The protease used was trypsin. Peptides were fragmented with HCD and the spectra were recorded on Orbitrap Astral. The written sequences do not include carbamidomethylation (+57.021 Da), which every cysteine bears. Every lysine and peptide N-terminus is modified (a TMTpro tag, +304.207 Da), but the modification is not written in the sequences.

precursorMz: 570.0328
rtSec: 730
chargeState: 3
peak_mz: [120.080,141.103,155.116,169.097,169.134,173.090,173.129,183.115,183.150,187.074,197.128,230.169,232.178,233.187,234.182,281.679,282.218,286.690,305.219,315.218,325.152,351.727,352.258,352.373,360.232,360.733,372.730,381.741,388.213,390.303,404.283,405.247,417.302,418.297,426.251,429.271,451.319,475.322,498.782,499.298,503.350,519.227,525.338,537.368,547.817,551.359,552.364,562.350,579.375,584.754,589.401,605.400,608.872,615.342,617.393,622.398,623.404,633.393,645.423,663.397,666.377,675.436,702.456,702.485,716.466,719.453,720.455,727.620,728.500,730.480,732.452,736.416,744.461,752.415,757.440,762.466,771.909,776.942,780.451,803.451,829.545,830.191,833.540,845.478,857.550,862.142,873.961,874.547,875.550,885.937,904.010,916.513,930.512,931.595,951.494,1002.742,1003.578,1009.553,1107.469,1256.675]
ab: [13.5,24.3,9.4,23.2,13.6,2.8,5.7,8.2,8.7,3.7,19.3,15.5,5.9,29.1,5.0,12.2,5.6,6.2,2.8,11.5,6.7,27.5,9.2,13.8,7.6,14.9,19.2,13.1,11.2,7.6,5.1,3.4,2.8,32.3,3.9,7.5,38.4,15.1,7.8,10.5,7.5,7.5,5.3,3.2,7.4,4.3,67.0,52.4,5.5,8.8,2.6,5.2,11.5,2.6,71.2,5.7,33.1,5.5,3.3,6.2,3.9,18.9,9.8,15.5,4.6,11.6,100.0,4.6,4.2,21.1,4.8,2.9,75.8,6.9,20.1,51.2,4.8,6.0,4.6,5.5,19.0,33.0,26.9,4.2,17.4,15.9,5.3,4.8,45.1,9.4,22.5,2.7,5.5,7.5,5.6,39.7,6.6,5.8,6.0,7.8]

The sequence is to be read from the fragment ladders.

The precursor at m/z 570.0328 with charge 3+ has a neutral mass of 1707.077 Da.

Here is the y series, read from the C-terminus and starting from water plus a proton (19.018):
y1 451.319: +432.301 = K(+304.21)
y2 552.364: +101.045 = T
y3 623.404: +71.040 = A
y4 720.455: +97.051 = P
y5 833.540: +113.085 = L/I
From the final y ion to the full peptide (MH+): 874.54 = unidentified residues

b ladder, starting at 1.007 for a proton, read from the N-terminus:
b1 418.297: +417.290 = L/I with the terminal +304.21
b2 475.322: +57.025 = G
b3 562.350: +87.028 = S
b4 675.436: +113.086 = L/I
b5 762.466: +87.030 = S
b6 875.550: +113.084 = L/I

The peptide that matches is LGSLSLLPATK, with a calculated mass of 1707.079 Da. These steps cannot tell L from I.

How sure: almost certain, 99%
Peak annotations: 141.103 (int(PA-CO)), 169.097 (int(PA)), 173.090 (int(AT)), 351.727 (y4-H2O++), 360.733 (y4++), 390.303 (a1), 418.297 (b1), 451.319 (y1), 475.322 (b2), 552.364 (y2), 562.350 (b3), 608.872 (y9-NH3++), 617.393 (y9++), 623.404 (y3), 675.436 (b4), 720.455 (y4), 744.461 (b5-H2O), 762.466 (b5), 833.540 (y5), 875.550 (b6)